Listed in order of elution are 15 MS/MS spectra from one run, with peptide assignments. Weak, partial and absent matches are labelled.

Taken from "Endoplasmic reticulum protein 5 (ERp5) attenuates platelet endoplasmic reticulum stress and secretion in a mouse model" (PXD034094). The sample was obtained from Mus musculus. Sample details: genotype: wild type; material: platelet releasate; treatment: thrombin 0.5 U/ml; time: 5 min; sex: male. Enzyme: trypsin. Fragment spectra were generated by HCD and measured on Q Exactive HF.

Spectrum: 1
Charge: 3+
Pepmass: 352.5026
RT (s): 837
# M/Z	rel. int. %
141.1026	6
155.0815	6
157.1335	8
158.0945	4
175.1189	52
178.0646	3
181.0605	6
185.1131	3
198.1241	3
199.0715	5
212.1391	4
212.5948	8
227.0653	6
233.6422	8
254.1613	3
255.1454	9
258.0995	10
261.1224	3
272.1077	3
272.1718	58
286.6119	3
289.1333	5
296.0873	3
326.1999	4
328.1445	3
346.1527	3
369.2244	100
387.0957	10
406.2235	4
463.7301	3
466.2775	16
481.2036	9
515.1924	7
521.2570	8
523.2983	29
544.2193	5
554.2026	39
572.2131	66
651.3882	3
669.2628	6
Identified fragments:
ion	m/z
y1	175.1189
y2	272.1718
y3	369.2244
y3²⁺	185.1131
y4	466.2775
y4²⁺	233.6422
y5	523.2983
y6	651.3882
y6²⁺	326.1999
y8²⁺	463.7301
y1-NH3	158.0945
y2-H2O	254.1613
y2-NH3	255.1454
b2-H2O	227.0653
b3-H2O	387.0957
b4-H2O	515.1924
b4-H2O²⁺	258.0995
b5-H2O	572.2131
b5-H2O²⁺	286.6119
b6-H2O	669.2628
internal GP	155.0815
internal C(cam)K	289.1333
internal C(cam)KG	346.1527
Potential peptides: {"EDC(cam)KGPPPR": 0.99}
Explained intensity: 78%
Cleavages seen: 7 of 8

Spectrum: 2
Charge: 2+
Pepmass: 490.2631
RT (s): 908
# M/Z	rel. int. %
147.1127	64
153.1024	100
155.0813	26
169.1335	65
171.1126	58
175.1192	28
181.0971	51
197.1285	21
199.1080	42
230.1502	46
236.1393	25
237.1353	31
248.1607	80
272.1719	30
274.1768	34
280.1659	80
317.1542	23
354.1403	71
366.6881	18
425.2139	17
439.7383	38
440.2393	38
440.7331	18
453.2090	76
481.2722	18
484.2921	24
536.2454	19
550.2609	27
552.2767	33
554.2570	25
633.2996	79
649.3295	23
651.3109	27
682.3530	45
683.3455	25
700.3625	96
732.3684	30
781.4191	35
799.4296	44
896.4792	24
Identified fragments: none
Potential peptides: unknown

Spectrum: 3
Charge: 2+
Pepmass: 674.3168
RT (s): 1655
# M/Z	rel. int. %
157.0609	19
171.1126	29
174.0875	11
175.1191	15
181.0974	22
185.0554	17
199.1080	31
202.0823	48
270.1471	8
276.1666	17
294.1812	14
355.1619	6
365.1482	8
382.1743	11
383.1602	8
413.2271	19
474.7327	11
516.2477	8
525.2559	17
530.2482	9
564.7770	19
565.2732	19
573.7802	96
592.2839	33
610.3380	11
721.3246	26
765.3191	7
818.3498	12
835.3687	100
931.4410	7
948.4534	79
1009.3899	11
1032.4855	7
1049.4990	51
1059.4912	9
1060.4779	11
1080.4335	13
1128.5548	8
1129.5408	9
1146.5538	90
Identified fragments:
ion	m/z
y1	175.1191
y2	276.1666
y4	592.2839
y5	721.3246
y6	835.3687
y7	948.4534
y7²⁺	474.7327
y8	1049.4990
y8²⁺	525.2559
y9	1146.5538
y9²⁺	573.7802
b2	202.0823
y6-NH3	818.3498
y8-H2O²⁺	516.2477
y9-H2O²⁺	564.7770
y9-NH3²⁺	565.2732
b2-NH3	185.0554
b4-H2O	382.1743
b4-NH3	383.1602
a2	174.0875
internal PT-CO	171.1126
internal PT-H2O	181.0974
internal PT	199.1080
Potential peptides: {"SNPTLNEYH(ox)TR": 0.45}

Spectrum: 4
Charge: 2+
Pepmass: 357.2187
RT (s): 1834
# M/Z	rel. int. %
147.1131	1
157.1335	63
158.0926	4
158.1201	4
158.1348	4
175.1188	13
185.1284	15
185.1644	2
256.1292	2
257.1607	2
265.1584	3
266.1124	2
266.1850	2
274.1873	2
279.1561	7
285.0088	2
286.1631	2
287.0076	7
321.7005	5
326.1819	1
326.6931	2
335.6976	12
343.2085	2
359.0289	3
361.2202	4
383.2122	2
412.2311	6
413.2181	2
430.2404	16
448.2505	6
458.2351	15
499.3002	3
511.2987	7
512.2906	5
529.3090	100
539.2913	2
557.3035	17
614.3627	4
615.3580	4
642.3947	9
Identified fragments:
ion	m/z
y1	175.1188
y2	274.1873
y3	361.2202
y4	430.2404
y5	529.3090
y5²⁺	265.1584
y6	642.3947
y6²⁺	321.7005
b2	185.1284
y1-NH3	158.0926
y2-NH3	257.1607
y3-H2O	343.2085
y4-H2O	412.2311
y4-NH3	413.2181
y5-H2O	511.2987
b3-H2O	266.1850
a2	157.1335
internal VS(-h2o)S	256.1292
a2 isotope	158.1348
Potential peptides: {"ALVS(-h2o)SVR": 0.55, "ALVSS(-h2o)VR": 0.30}

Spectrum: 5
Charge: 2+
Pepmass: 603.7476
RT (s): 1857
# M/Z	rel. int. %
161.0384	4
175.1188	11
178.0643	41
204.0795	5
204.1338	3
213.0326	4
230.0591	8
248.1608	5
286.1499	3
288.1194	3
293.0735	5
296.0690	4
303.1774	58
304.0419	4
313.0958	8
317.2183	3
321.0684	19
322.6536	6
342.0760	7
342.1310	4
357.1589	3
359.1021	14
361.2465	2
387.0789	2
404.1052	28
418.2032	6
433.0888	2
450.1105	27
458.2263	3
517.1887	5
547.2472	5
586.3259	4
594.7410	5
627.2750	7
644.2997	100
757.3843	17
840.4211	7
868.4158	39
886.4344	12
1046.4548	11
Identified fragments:
ion	m/z
y1	175.1188
y2	303.1774
y3	418.2032
y4	547.2472
y5	644.2997
y5²⁺	322.6536
y6	757.3843
y7	886.4344
y8	1046.4548
b2	321.0684
b3	450.1105
y2-NH3	286.1499
y5-NH3	627.2750
y7-H2O	868.4158
a2	293.0735
precursor-H2O²⁺	594.7410
internal PED	342.1310
Potential peptides: {"C(cam)C(cam)T(fo)LPEDQR": 0.90}
Explained intensity: 66%
Cleavages seen: 8 of 8

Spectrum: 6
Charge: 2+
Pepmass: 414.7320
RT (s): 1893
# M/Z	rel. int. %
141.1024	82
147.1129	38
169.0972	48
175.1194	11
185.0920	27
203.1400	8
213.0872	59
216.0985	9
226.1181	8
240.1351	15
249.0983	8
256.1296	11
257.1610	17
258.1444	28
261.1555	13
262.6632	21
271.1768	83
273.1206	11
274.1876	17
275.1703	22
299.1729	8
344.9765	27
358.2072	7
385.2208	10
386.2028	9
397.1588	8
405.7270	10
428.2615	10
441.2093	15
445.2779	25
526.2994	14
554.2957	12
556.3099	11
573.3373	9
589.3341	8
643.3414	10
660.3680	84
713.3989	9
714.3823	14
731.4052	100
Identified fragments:
ion	m/z
y1	147.1129
y2	275.1703
y4	445.2779
y5	573.3373
y6	660.3680
y7	731.4052
b2	169.0972
b3	256.1296
b5	441.2093
b6	554.2957
y2-H2O	257.1610
y2-NH3	258.1444
y5-NH3	556.3099
y6-NH3	643.3414
y7-H2O	713.3989
y7-NH3	714.3823
a2	141.1024
a6	526.2994
precursor-H2O²⁺	405.7270
internal SQ	216.0985
internal SQG	273.1206
internal QGL	299.1729
internal SQGL	386.2028
Potential peptides: {"PASQGLQK": 0.99}
Explained intensity: 64%
Cleavages seen: 7 of 7

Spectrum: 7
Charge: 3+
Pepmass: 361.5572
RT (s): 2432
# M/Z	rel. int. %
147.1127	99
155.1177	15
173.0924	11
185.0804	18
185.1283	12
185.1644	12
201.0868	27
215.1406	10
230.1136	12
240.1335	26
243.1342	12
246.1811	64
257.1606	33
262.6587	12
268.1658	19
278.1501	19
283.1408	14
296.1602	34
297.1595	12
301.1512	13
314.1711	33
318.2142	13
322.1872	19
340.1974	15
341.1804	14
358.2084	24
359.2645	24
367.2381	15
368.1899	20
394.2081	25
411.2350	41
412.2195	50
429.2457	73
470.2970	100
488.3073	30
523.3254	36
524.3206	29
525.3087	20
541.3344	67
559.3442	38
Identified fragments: none
Potential peptides: unassigned

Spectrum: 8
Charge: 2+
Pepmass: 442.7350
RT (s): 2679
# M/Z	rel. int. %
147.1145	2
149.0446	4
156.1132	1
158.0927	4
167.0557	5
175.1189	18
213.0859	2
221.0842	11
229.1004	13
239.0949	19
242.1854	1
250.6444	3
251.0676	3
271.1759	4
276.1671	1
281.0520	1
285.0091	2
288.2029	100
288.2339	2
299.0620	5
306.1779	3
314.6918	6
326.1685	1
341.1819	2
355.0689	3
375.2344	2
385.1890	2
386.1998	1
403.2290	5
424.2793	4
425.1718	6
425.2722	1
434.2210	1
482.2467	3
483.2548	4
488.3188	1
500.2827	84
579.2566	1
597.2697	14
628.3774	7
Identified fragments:
ion	m/z
y1	175.1189
y2	288.2029
y3	403.2290
y4	500.2827
y4²⁺	250.6444
y5	628.3774
y5²⁺	314.6918
b3	385.1890
b4	482.2467
b5	597.2697
y1-NH3	158.0927
y2-NH3	271.1759
y3-NH3	386.1998
y4-NH3	483.2548
y5-NH3²⁺	306.1779
b5-H2O	579.2566
a2	229.1004
precursor-NH3²⁺	434.2210
internal PD	213.0859
internal LK	242.1854
internal PDL	326.1685
internal KPD	341.1819
Potential peptides: {"C(pyrocam)LKPDLR": 0.75}

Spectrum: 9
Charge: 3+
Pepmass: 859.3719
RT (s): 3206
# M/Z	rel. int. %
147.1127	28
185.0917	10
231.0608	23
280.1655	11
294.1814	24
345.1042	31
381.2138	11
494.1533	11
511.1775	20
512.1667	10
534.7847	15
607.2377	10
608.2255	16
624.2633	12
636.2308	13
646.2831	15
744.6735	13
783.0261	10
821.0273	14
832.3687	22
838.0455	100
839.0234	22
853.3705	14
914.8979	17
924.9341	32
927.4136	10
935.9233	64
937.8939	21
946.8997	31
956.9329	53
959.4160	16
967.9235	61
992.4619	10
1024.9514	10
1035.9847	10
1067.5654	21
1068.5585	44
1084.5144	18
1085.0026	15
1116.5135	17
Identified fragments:
ion	m/z
y1	147.1127
y2	294.1814
y3	381.2138
y19²⁺	1116.5135
y19³⁺	744.6735
y21³⁺	821.0273
b2	231.0608
b3	345.1042
b17²⁺	967.9235
y19-CH4SO²⁺	1084.5144
b5-H2O	511.1775
b5-NH3	512.1667
b6-H2O	624.2633
precursor-CH4SO³⁺	838.0455
precursor-H2O³⁺	853.3705
Potential peptides: {"DDNPSLPPFERPEAEAM(ox)C(cam)TSFK plus a sodium ion in place of a proton (+21.982 Da), site not determined": 0.35}

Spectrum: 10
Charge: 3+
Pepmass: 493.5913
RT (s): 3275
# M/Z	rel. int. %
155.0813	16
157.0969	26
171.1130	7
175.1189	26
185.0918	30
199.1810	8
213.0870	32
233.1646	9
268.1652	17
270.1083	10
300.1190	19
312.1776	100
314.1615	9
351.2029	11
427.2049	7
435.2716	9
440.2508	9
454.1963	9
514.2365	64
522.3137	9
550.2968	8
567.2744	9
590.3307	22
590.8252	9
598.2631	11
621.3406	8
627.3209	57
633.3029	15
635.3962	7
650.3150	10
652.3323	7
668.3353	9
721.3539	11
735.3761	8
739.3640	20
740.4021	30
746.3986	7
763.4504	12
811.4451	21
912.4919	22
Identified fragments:
ion	m/z
y1	175.1189
y2	312.1776
y3	427.2049
y4	514.2365
y5	627.3209
y5²⁺	314.1615
y6	740.4021
y7	811.4451
y8	912.4919
y11²⁺	590.3307
b2	185.0918
b3	300.1190
b5	454.1963
b6	567.2744
b7	668.3353
b8	739.3640
b7-H2O	650.3150
b8-H2O	721.3539
a2	157.0969
internal PG	155.0813
internal GL	171.1130
internal PD	213.0870
internal PGL	268.1652
internal DPG	270.1083
internal PGLTA	440.2508
Potential peptides: {"SPDPGLTALLSDHR": 0.98}
Explained intensity: 81%
Cleavages seen: 11 of 13

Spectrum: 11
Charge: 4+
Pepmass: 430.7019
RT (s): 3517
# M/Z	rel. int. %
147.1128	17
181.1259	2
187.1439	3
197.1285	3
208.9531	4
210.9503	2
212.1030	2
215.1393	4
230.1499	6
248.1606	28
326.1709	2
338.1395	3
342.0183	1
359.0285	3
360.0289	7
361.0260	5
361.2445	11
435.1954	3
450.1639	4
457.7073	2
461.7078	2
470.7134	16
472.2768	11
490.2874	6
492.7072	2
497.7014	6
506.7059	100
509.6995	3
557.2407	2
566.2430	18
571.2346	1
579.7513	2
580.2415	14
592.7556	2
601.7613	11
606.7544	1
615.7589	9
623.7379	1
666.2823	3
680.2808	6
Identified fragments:
ion	m/z
y1	147.1128
y2	248.1606
y3	361.2445
y3²⁺	181.1259
y4	490.2874
y2-H2O	230.1499
y4-H2O	472.2768
Potential peptides: {"LSQTFPNADFAEITK, carrying a calcium ion in place of two protons (+37.947 Da) at an undetermined site": 0.40}

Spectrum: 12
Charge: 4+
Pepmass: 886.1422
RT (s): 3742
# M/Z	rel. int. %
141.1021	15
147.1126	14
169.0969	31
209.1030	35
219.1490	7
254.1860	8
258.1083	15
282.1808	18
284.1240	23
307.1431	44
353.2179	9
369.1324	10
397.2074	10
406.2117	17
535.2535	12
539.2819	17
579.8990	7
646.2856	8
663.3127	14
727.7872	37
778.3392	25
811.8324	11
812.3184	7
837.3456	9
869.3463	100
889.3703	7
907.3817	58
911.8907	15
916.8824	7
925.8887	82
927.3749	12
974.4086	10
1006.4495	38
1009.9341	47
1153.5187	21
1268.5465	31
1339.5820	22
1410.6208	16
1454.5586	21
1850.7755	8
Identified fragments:
ion	m/z
y1	147.1126
y2	307.1431
y3	406.2117
y4	535.2535
y5	663.3127
y6	778.3392
y7	907.3817
y8	1006.4495
y9	1153.5187
y10	1268.5465
y11	1339.5820
y12	1410.6208
b2	209.1030
b3	369.1324
b12	1454.5586
b12²⁺	727.7872
b14²⁺	811.8324
b15²⁺	869.3463
b15³⁺	579.8990
b16	1850.7755
b16²⁺	925.8887
b17²⁺	974.4086
b18²⁺	1009.9341
y5-NH3	646.2856
y7-H2O	889.3703
b16-H2O²⁺	916.8824
internal PA-CO	141.1021
internal PA	169.0969
internal QE	258.1083
internal LPA	282.1808
internal PAD	284.1240
internal PAIA	353.2179
internal PADL	397.2074
internal PAIAAD	539.2819
Potential peptides: {"AHC(cam)LS(fo)EVEHDTM(ox)PADLPAIAADFVEDQEVC(cam)K": 0.45, "AHC(cam)LSEVEHDT(fo)M(ox)PADLPAIAADFVEDQEVC(cam)K": 0.35}

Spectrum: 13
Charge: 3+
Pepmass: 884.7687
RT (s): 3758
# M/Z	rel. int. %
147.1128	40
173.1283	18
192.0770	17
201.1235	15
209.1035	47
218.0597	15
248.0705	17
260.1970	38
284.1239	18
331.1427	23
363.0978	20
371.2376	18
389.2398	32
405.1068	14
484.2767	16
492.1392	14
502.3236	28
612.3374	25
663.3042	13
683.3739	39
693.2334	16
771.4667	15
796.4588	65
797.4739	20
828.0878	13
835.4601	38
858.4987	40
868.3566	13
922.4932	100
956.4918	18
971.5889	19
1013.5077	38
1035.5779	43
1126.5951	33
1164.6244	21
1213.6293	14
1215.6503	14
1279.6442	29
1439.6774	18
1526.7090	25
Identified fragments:
ion	m/z
y1	147.1128
y2	260.1970
y3	389.2398
y4	502.3236
y7	835.4601
y8	922.4932
y9	1035.5779
y10	1164.6244
y11	1279.6442
y12	1439.6774
y13	1526.7090
b4	484.2767
b5	612.3374
b6	683.3739
b7	796.4588
b8	956.4918
b9	1013.5077
b10	1126.5951
b11	1213.6293
y7-CH4SO	771.4667
y8-CH4SO	858.4987
y11-CH4SO	1215.6503
internal LS-CO	173.1283
internal LS	201.1235
internal C(cam)G	218.0597
internal SC(cam)	248.0705
internal IC(cam)G	331.1427
internal SC(cam)D	363.0978
internal C(cam)DE	405.1068
internal SC(cam)DE	492.1392
Potential peptides: {"(+26)-TKDLQAIC(cam)GLSC(cam)DELSSM(ox)VLELK": 0.80}

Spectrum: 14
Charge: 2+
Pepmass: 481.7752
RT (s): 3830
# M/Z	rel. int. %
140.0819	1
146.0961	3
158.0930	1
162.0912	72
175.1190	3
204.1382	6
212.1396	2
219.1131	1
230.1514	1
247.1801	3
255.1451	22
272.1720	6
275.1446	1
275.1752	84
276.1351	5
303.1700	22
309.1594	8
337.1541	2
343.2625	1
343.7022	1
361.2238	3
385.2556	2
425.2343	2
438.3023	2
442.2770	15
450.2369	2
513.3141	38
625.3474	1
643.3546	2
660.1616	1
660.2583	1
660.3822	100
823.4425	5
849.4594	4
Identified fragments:
ion	m/z
y1	175.1190
y2	272.1720
y3	385.2556
y4	442.2770
y5	513.3141
y6	660.3822
y7	823.4425
b2	303.1700
b3	450.2369
y1-NH3	158.0930
y2-NH3	255.1451
y6-NH3	643.3546
a2	275.1752
internal FA	219.1131
internal FAG	276.1351
Potential peptides: {"(+26)-IYFAGLPR": 0.65}

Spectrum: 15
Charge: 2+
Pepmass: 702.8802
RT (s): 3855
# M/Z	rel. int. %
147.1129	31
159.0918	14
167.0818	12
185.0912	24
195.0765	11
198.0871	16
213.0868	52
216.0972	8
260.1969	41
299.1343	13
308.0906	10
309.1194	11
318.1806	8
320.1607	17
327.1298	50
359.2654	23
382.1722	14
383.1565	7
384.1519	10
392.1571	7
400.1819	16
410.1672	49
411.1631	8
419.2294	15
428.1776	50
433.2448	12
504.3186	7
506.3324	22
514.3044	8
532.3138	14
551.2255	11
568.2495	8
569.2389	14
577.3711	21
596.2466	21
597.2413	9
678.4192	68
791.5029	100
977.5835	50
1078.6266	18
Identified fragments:
ion	m/z
y1	147.1129
y2	260.1969
y3	359.2654
y4	506.3324
y5	577.3711
y6	678.4192
y7	791.5029
y8	977.5835
y9	1078.6266
b2	213.0868
b3	327.1298
b4	428.1776
b2-H2O	195.0765
b3-H2O	309.1194
b4-H2O	410.1672
b5-H2O	596.2466
a2	185.0912
a3	299.1343
a4	400.1819
internal NT-H2O	198.0871
internal NT	216.0972
internal AFV	318.1806
internal TAF	320.1607
internal TAFV	419.2294
internal LTAF	433.2448
immonium W	159.0918
Potential peptides: {"(+26)-EGNTWLTAFVLK": 0.90}
Explained intensity: 85%
Cleavages seen: 10 of 11